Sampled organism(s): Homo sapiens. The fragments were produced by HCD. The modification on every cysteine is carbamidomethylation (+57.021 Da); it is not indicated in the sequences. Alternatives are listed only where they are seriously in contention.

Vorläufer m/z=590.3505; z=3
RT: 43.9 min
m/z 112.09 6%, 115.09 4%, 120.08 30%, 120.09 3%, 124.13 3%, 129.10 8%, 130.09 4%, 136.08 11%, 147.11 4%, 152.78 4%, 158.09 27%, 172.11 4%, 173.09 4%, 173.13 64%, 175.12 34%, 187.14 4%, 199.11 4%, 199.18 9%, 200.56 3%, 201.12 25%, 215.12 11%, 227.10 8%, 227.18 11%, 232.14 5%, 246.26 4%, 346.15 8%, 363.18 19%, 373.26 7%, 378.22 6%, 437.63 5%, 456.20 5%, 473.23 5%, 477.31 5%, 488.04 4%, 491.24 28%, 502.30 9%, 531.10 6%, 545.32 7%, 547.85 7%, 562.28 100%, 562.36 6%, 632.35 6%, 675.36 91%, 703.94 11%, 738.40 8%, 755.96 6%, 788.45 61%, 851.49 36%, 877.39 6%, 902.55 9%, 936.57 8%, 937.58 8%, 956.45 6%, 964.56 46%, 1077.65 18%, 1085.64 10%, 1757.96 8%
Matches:
- SLGNRRALILLAQMGR | very high
Mods: none
Molecular formula: C75H137N27O20S
Matched intensity: 75%
Measured neutral mass: 1768.030 Da
Ion assignments: y1 175.12 | y2 232.14 | y3 363.18 | y4 491.24 | y5 562.28 | y6 675.36 | y7 788.45 | y10 1085.64 | b2 201.12 | b7^2+ 378.22 | b10^2+ 547.85 | b13^2+ 703.94 | y1-NH3 158.09 | y2-NH3 215.12 | y3-NH3 346.15 | y4-H2O 473.23 | b7-NH3 738.40 | b8-NH3 851.49 | b9-NH3 964.56 | b10-NH3 1077.65 | a2 173.13 | internal LI-CO 199.18 | internal LI 227.18 | R-NH3 immonium 112.09